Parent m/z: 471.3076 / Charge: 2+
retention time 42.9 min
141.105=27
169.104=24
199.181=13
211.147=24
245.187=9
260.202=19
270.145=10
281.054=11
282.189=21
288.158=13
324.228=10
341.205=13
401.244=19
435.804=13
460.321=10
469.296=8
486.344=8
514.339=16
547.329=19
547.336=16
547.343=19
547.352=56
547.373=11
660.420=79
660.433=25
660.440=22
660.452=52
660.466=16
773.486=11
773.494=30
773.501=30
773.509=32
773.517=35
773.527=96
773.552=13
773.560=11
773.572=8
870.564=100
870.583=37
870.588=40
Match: APLISSLLK (prob. 0.99)
PTMs: none
Formula: C44H80N10O12
Calculated mass: 940.5957 Da
Precursor error: +5.2 ppm
Observed mass: 940.601 Da
Order taken from the database: S6-L7, L8-K9
Peak assignments: y_8 870.564, y_7 773.509, a_2 141.105, y_6 660.433, b_2 169.104, b_3 282.189, y_5 547.343, int(LISS) 401.244, y_2 260.202, int(ISS) 288.158, y_8^2 435.804, int(ISS-18) 270.145, int(PLI) 324.228, y_4 460.321

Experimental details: Organisms in this study: Arabidopsis thaliana and Zea mays. The study compares the proteomes of ER and Golgi membranes isolated by flotation centrifugation from etiolated maize coleoptiles and young Arabidopsis leaves, focusing on cell wall synthesis enzymes. Maize Golgi membranes were further separated by free-flow electrophoresis into fractions to examine how the proteins are distributed across them. The proteins were cleaved with trypsin. The experiment used TripleTOF 5600 as its mass spectrometer.